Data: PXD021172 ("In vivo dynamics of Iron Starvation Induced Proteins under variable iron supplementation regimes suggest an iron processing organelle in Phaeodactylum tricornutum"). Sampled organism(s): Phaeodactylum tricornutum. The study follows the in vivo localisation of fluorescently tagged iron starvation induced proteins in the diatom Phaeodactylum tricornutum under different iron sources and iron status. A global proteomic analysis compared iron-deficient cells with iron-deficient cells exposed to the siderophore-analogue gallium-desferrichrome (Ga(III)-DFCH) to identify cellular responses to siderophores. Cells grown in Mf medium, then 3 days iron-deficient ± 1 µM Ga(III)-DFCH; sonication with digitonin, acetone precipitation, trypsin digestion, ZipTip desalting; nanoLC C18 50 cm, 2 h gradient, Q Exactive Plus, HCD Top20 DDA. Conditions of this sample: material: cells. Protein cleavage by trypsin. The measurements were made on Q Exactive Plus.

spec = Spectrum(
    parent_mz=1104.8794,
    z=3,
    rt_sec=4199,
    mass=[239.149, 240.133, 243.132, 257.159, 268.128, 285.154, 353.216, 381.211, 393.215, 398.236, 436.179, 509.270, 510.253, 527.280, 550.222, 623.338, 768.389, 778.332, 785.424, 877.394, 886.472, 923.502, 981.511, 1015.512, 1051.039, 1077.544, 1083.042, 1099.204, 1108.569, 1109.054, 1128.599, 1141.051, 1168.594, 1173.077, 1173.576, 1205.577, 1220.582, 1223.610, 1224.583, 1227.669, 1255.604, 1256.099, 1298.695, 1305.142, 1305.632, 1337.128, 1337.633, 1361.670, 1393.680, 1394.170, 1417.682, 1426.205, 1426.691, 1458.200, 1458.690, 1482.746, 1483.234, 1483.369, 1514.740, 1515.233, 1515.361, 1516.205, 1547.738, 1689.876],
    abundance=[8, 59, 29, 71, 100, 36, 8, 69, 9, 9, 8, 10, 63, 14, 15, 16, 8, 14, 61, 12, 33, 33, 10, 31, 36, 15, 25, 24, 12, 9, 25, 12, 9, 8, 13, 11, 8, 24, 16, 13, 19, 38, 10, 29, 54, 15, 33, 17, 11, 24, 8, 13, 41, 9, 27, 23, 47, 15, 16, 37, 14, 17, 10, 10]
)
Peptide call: [Carbamidomethyl]-QVIELYTEDGM[Oxidation]DRPFFAVIETPGSGNVVR (very low)
Precursor neutral mass: 3311.616 Da
Fragment ions: 785.424 -> y8; 393.215 -> y8++; 886.472 -> y9; 1015.512 -> y10; 1128.599 -> y11; 1227.669 -> y12; 1298.695 -> y13; 1689.876 -> y16; 923.502 -> y17++; 1083.042 -> y20++; 1255.604 -> y23++; 1337.128 -> y24++; 1393.680 -> y25++; 1458.200 -> y26++; 1514.740 -> y27++; 285.154 -> b2; 398.236 -> b3; 527.280 -> b4; 1205.577 -> b10; 768.389 -> y8-NH3; 1051.039 -> y20-CH4SO++; 1361.670 -> y25-CH4SO++; 1482.746 -> y27-CH4SO++; 268.128 -> b2-NH3; 381.211 -> b3-NH3; 509.270 -> b4-H2O; 510.253 -> b4-NH3; 623.338 -> b5-NH3; 1141.051 -> b19-NH3++; 1256.099 -> b21-NH3++; 257.159 -> a2; 1099.204 -> precursor-NH3+++; 243.132 -> internal IE; 1337.633 -> y24++ isotope; 1394.170 -> y25++ isotope; 1458.690 -> y26++ isotope; 1515.233 -> y27++ isotope